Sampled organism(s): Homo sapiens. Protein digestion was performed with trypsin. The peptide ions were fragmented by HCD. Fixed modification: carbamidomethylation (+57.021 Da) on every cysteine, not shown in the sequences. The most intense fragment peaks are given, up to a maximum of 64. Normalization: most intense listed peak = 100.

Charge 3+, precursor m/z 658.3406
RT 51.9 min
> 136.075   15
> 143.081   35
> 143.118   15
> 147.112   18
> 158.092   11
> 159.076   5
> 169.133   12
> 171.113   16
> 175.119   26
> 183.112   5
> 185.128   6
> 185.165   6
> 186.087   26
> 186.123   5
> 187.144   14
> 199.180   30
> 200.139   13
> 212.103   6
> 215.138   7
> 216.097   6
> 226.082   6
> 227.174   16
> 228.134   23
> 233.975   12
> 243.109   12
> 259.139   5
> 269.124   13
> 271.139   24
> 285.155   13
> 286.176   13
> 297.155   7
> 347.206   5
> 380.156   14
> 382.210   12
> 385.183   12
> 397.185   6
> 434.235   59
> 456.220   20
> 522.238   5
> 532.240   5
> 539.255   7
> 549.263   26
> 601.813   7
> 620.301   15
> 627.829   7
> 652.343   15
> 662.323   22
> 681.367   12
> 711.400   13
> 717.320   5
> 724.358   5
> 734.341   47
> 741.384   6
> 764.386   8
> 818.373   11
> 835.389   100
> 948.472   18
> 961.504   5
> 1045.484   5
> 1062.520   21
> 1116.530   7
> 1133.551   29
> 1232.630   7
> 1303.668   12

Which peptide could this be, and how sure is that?
(carb)-VQNATLAVANITNADSATR (99%)

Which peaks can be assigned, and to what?
y1+ at 175.119, y3+ at 347.206, y4+ at 434.235, y5+ at 549.263, y6+ at 620.301, y7+ at 734.341, y8+ at 835.389, y9+ at 948.472, y10+ at 1062.520, y11+ at 1133.551, y12+ at 1232.630, y13+ at 1303.668, y13++ at 652.343, b1+ at 143.081, b2+ at 271.139, b3+ at 385.183, b4+ at 456.220, b7+ at 741.384, y1-NH3+ at 158.092, y2-NH3+ at 259.139, y5-NH3+ at 532.240, y7-NH3+ at 717.320, y8-NH3+ at 818.373, y10-NH3+ at 1045.484, y11-NH3+ at 1116.530, b5-H2O+ at 539.255, b7-NH3+ at 724.358, int AV-CO at 143.118, int SA at 159.076, int AV at 171.113, int LA at 185.128, int NA at 186.087, int TL-CO at 187.144, int NI-CO at 200.139, int TL at 215.138, int TN at 216.097, int NI at 228.134, int QN at 243.109, int VAN at 285.155, int ATL at 286.176

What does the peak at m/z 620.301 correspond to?
m/z 620.301 corresponds to y6+, i.e. the last 6 residues (ADSATR), charge 1+.